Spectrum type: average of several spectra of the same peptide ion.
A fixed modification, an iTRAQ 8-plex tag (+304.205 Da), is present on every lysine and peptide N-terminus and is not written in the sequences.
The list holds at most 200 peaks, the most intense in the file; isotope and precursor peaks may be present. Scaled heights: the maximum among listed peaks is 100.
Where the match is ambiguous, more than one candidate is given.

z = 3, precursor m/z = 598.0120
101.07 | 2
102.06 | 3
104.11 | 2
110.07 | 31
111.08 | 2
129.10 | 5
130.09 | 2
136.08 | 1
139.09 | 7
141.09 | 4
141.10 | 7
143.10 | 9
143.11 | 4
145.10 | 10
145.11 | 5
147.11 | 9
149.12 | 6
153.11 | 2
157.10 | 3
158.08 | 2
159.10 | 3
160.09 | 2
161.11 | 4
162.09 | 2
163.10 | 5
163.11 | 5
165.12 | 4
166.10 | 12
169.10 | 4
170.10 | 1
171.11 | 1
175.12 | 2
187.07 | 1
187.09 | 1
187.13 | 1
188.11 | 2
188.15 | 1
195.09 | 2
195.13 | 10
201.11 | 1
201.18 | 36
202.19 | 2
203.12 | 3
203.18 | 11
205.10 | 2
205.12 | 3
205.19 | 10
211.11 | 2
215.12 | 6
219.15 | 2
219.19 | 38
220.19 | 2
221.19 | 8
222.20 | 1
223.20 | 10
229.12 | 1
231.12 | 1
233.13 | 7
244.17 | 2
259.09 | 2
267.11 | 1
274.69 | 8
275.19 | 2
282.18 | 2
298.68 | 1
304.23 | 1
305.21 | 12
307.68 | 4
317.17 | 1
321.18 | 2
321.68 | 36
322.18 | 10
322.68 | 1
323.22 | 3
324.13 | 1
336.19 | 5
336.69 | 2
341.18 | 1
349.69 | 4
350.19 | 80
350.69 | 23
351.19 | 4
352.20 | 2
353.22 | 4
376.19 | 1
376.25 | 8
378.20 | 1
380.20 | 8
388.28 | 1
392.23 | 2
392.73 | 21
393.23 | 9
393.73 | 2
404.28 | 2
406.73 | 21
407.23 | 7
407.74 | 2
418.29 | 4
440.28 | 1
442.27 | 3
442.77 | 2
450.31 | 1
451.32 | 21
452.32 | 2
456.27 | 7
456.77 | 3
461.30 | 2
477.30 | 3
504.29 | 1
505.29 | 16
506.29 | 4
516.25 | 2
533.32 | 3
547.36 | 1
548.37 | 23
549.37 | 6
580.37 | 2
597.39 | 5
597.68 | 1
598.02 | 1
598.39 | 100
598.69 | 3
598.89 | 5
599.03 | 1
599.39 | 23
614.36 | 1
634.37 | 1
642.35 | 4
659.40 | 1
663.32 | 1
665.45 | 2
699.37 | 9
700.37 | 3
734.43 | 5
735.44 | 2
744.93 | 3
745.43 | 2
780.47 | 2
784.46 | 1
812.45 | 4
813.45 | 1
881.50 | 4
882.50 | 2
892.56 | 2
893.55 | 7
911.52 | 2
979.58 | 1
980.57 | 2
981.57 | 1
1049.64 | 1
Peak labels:
y1 451.32
y2 548.37
y2(2+) 274.69
y4 734.43
y5 881.50
y6 980.57
b1 376.25
b2 505.29
b3 642.35
b3(2+) 321.68
b4 699.37
b4(2+) 350.19
b5 812.45
b5(2+) 406.73
b6 911.52
b6(2+) 456.27
y3-H2O 659.40
b4-H2O(2+) 341.18
a2 477.30
a3 614.36
a5 784.46
internal GI 171.11
internal GE 187.07
internal HG 195.09
internal FG 205.10
internal EH 267.11
internal EHG 324.13
internal HGIV 407.23
E immonium 102.06
H immonium 110.07
cleaved tag 305.21
H immonium iso1 111.08
y2(2+) iso1 275.19
b3(2+) iso1 322.18
b3(2+) iso2 322.68
b4(2+) iso1 350.69
b4(2+) iso2 351.19
y1 iso1 452.32
b6(2+) iso1 456.77
b2 iso1 506.29
y2 iso1 549.37
b4 iso1 700.37
y4 iso1 735.44
b5 iso1 813.45
y5 iso1 882.50
y6 iso1 981.57
Proposed peptides:
1. AEHGIVFGEPK - almost certain, 99%
Share of listed intensity explained: 41% | Backbone bonds with an ion: 9 of 10 | Protein: Dihydrolipoyl dehydrogenase (lpdA, P0A9P0) | Position in protein: 70-80 | Taxon: Escherichia coli | Residues whose order the peaks leave open: G8-E9

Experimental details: Organism(s): Escherichia coli. The fragmentation method was HCD.